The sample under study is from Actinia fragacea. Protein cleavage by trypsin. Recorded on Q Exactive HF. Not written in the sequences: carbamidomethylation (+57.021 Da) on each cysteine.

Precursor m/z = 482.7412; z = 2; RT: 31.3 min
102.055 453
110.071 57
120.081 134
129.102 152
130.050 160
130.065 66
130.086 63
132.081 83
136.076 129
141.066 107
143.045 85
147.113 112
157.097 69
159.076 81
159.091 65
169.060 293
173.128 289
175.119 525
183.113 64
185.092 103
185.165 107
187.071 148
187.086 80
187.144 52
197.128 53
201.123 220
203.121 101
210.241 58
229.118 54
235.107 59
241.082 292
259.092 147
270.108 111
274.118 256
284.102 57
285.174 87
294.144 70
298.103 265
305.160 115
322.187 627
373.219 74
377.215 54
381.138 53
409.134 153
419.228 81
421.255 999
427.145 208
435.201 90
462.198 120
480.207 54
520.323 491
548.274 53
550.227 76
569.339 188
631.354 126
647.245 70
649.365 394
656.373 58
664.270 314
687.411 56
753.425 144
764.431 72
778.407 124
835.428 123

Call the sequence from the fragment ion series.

A neutral mass of 963.468 Da follows from the precursor at m/z 482.7412 with charge 2+.

y ions: C-terminus first, starting mass water plus a proton (19.018):
y1 175.119: +156.101 = R
y2 322.187: +147.068 = F
y3 421.255: +99.068 = V
y4 520.323: +99.068 = V
y5 649.365: +129.042 = E
y6 778.407: +129.042 = E
y7 835.428: +57.021 = G
From the final y ion to the full peptide (MH+): 129.05 = E

The peptide matched here is EGEEVVFR; its mass is calculated as 963.466 Da.

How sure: 99%
Assigned peaks: 102.06 (a1), 120.08 (imm(F)), 159.08 (a2), 169.06 (b2-18), 175.12 (y1), 187.07 (b2), 201.12 (internal EV-28), 229.12 (internal EV), 241.08 (internal EE-18), 259.09 (internal EE), 298.10 (b3-18), 305.16 (y2-17), 322.19 (y2), 421.26 (y3), 427.15 (b4-18), 520.32 (y4), 631.35 (y5-18), 649.37 (y5), 778.41 (y6), 835.43 (y7)